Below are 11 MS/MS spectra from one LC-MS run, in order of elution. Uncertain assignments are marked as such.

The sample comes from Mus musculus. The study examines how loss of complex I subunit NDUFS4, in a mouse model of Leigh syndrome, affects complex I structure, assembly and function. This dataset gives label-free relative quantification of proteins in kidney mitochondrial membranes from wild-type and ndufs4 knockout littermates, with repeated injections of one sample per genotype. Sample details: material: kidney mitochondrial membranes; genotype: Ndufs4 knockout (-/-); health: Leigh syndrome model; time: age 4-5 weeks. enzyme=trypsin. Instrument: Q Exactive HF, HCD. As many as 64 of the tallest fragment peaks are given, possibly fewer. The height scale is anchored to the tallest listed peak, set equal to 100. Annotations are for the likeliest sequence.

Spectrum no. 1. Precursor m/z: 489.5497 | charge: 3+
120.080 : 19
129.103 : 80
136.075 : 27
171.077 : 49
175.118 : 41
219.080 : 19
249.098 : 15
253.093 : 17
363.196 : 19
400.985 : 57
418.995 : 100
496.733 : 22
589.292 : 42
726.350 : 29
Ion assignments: 589.292 is y5; 175.118 is y1; 726.350 is y6; 496.733 is y8^2+; 363.196 is y3; 219.080 is a2
Candidates:
1. DMIDHEHPESTR, fairly confident, 90%

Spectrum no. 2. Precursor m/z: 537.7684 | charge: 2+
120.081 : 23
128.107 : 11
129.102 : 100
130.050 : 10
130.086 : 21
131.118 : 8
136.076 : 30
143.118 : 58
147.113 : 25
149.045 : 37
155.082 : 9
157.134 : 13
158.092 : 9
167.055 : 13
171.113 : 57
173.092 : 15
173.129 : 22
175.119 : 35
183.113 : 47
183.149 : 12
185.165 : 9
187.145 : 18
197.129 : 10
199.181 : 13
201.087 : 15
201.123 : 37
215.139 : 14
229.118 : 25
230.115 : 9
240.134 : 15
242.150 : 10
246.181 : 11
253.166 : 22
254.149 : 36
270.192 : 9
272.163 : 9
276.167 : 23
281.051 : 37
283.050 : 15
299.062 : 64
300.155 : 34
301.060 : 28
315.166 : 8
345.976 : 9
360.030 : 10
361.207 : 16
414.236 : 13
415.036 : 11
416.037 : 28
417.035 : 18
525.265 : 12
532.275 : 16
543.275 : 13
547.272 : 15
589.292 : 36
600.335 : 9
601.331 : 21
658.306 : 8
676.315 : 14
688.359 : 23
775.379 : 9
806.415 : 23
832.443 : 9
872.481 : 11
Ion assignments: 143.118 is a2; 171.113 is b2; 300.155 is b3; 361.207 is y3; 547.272 is y5; 676.315 is y6; 272.163 is a3; 775.379 is y7; 658.306 is y6-H2O
Candidates:
1. VAEVEGEKVD, leaning, 80%
2. another sequence or form, doubtful, 20%

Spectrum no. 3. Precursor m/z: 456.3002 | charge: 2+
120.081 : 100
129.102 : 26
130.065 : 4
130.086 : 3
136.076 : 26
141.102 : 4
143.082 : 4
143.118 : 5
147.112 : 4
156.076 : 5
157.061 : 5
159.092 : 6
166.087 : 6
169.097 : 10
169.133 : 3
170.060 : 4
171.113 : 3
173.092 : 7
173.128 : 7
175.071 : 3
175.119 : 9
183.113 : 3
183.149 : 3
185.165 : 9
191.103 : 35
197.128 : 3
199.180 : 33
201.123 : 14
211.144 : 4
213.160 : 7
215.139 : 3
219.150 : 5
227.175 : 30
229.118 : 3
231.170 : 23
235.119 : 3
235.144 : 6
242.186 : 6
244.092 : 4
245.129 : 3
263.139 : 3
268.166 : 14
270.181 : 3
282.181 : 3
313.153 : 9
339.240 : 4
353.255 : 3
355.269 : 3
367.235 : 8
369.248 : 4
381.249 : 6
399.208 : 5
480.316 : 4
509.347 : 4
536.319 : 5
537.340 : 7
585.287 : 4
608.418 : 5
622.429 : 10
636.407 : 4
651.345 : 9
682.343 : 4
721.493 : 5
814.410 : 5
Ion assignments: 191.103 is y2; 622.429 is b6; 173.092 is y2-H2O; 242.186 is b2; 721.493 is b7; 355.269 is b3
Candidates:
1. LKLPAVVTA, tentative, 50%
2. another sequence or form, tentative, 50%

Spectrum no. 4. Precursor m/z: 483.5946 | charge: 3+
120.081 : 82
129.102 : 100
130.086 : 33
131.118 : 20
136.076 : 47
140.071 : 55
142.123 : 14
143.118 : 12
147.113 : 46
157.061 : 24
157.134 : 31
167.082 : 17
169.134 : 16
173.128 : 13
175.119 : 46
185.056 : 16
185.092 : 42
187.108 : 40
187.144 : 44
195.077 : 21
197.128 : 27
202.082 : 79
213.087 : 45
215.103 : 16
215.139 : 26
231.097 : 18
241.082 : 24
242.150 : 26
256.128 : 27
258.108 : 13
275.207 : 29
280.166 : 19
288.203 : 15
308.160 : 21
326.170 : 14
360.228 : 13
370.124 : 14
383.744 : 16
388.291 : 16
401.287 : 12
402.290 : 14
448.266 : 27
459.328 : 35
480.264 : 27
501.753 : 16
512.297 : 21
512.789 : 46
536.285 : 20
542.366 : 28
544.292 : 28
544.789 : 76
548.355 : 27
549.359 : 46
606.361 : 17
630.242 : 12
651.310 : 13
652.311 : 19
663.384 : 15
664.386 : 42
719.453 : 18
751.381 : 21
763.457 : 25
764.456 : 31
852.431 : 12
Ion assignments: 129.102 is y1-H2O; 544.789 is y9-NH3^2+; 147.113 is y1; 213.087 is b2-H2O; 459.328 is y4; 130.086 is y1-NH3; 275.207 is y2; 544.292 is y9-H2O^2+; 542.366 is y5-CH4SO; 480.264 is y8-H2O^2+; 231.097 is b2; 719.453 is y6; 606.361 is y5; 388.291 is y3; 326.170 is b3-H2O; 360.228 is y6^2+
Candidates:
1. ETLQEELM(+15.99)ALKK, confident, 99%

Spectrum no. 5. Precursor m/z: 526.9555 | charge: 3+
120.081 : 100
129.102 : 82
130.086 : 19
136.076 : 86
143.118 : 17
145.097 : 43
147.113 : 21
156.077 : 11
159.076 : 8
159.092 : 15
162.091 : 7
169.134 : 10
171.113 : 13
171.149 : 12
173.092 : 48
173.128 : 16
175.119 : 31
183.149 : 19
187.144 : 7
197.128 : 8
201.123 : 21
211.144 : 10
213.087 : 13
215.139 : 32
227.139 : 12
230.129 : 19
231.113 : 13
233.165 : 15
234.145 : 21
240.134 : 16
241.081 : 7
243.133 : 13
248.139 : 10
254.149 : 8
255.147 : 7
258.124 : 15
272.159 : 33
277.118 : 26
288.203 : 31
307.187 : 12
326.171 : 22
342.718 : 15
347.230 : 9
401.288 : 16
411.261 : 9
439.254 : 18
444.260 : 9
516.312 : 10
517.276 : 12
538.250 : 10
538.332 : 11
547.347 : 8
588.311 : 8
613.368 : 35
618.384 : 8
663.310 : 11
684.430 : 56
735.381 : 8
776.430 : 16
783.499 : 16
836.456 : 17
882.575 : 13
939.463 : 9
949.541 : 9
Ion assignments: 129.102 is y1-H2O; 215.139 is a2; 147.113 is y1; 234.145 is y2; 130.086 is y1-NH3; 836.456 is y8; 243.133 is b2; 347.230 is y3; 949.541 is y9; 547.347 is y5; 618.384 is y6
Candidates:
1. IEEEKISMASLLSK isolated at M+1, fairly confident, 90%

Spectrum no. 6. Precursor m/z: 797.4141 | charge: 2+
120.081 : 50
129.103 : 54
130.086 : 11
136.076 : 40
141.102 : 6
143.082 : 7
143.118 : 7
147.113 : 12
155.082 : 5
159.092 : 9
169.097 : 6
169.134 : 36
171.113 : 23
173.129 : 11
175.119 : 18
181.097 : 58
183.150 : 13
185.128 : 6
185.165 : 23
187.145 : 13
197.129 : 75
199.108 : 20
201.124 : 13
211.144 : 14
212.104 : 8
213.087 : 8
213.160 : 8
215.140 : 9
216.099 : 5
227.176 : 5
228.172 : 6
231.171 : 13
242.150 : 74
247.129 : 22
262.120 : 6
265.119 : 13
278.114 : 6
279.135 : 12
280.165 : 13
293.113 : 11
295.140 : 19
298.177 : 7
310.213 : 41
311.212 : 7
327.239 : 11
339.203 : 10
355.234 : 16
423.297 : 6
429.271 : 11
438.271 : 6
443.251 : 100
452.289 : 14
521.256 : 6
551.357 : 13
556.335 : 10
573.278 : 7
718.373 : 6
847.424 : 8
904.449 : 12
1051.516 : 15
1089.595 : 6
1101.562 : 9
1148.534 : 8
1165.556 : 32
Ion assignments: 120.081 is Imm-F; 1165.556 is b10; 1051.516 is b9; 211.144 is b2-NH3; 231.171 is y2; 904.449 is b8; 429.271 is y4; 1101.562 is b10-CH4SO; 847.424 is b7; 213.160 is y2-H2O; 1148.534 is b10-NH3; 311.212 is b3-H2O; 228.172 is b2
Candidates:
1. KVTLM(+15.99)EEGFNPTVI, fairly confident, 95%

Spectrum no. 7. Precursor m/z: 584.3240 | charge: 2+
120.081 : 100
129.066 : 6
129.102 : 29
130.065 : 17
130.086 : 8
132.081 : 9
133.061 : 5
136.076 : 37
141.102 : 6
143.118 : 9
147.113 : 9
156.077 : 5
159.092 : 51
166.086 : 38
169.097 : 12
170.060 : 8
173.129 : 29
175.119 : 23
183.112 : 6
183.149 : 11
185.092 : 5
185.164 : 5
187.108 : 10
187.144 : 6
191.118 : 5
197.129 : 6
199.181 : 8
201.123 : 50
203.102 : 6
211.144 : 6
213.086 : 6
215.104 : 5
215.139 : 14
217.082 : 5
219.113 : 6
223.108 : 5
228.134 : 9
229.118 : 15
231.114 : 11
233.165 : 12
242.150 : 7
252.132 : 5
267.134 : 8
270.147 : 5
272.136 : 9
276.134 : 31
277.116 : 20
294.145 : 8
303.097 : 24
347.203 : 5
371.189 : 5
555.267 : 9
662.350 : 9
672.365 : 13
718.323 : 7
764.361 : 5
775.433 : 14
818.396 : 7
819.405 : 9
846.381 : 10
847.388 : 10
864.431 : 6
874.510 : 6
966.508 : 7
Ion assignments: 120.081 is Imm-F; 166.086 is y1; 136.076 is Imm-Y; 276.134 is y2-H2O; 277.116 is y2-NH3; 775.433 is b6; 662.350 is b5; 294.145 is y2; 874.510 is b7
Candidates:
1. KLYEQLVQF, leaning, 70%
2. another sequence or form, doubtful, 30%

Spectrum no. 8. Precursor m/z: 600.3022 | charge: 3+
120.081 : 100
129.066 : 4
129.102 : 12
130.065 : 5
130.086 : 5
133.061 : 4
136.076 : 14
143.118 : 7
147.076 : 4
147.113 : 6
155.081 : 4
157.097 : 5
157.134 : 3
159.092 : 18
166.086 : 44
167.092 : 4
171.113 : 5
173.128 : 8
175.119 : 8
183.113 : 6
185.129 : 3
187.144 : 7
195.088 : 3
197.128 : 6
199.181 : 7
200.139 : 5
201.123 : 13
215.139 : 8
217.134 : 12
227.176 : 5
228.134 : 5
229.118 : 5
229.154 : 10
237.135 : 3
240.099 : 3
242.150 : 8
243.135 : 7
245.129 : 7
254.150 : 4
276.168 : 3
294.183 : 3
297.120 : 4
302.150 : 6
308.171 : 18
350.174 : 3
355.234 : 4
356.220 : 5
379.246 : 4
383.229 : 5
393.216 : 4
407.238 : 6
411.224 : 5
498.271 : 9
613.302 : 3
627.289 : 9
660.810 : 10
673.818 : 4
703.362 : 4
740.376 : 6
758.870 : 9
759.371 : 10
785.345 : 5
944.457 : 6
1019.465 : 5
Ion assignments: 120.081 is Imm-F; 166.086 is y1; 308.171 is b3; 660.810 is b12^2+; 759.371 is b14-NH3^2+; 758.870 is b14-H2O^2+; 143.118 is a2; 302.150 is PFG internal; 407.238 is b4; 1019.465 is b9; 171.113 is b2; 379.246 is a4
Candidates:
1. LGHVDQMTHPFGLTVF, tentative, 60%
2. another sequence or form, tentative, 40%

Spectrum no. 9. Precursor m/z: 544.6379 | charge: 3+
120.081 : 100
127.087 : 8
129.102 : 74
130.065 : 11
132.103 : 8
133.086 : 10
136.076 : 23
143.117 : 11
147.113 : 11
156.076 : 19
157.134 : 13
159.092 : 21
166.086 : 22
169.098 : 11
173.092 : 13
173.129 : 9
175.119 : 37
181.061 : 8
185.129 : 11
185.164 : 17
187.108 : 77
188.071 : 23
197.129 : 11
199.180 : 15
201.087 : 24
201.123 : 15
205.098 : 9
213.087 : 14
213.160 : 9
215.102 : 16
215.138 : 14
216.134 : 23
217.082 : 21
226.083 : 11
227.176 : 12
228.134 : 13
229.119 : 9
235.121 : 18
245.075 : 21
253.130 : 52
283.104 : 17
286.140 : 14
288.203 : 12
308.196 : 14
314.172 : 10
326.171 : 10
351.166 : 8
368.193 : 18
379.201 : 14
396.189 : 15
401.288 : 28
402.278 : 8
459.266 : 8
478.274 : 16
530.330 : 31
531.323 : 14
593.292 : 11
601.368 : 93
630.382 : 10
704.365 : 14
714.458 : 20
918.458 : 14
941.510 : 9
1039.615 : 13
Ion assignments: 601.368 is y5; 187.108 is a2; 175.119 is y1; 530.330 is y4; 401.288 is y3; 136.076 is Imm-Y; 714.458 is y6; 215.102 is b2; 918.458 is b8; 379.201 is SKY internal; 1039.615 is y9; 288.203 is y2; 593.292 is b5; 314.172 is IAE internal; 326.171 is PDL internal
Candidates:
1. DVSKYPDLIAELLR, confident, 99%

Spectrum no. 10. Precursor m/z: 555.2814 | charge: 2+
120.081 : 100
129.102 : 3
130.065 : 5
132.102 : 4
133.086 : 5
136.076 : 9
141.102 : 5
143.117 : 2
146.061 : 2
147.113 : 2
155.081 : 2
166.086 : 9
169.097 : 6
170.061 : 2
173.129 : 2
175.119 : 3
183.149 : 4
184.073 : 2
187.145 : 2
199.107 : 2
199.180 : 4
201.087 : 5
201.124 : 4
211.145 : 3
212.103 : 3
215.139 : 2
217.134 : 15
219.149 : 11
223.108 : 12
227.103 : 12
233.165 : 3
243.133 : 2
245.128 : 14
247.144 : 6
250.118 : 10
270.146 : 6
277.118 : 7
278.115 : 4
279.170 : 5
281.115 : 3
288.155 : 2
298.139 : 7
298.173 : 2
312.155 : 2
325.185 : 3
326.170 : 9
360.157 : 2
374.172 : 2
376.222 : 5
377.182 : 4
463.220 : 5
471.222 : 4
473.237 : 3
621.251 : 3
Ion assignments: 120.081 is Imm-F; 217.134 is PF-CO internal; 245.128 is PF internal; 250.118 is a2; 326.170 is DIP internal; 136.076 is Imm-Y; 279.170 is y2; 376.222 is y3; 183.149 is IP-CO internal; 377.182 is b3; 278.115 is b2; 132.102 is y1; 211.145 is IP internal; 473.237 is DIPF internal; 621.251 is b5; 360.157 is b3-NH3
Candidates:
1. NYVEDIPFL, leaning, 65%
2. another sequence or form, doubtful, 35%

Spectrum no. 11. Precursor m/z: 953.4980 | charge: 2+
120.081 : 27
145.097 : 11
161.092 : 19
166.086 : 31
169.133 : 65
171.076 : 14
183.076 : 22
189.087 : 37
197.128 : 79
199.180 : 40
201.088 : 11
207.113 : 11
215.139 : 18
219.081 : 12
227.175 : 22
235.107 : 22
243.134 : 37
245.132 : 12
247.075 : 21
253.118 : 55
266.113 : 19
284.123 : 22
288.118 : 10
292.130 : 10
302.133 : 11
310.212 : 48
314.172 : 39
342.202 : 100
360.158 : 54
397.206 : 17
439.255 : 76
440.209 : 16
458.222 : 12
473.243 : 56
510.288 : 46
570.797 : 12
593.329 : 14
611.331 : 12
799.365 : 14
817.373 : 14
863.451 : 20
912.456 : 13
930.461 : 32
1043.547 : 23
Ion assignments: 342.202 is b3; 439.255 is PVIE internal; 473.243 is b4; 253.118 is y2; 360.158 is IDM internal; 310.212 is LPV internal; 199.180 is a2; 314.172 is IEA internal; 930.461 is b9; 166.086 is y1; 120.081 is Imm-F; 1043.547 is b10; 284.123 is EAT-H2O internal; 235.107 is y2-H2O; 227.175 is b2; 863.451 is y8; 912.456 is b9-H2O; 302.133 is EAT internal; 288.118 is SEA internal
Candidates:
1. LIDMLSEAGLPVIEATSF, fairly confident, 90%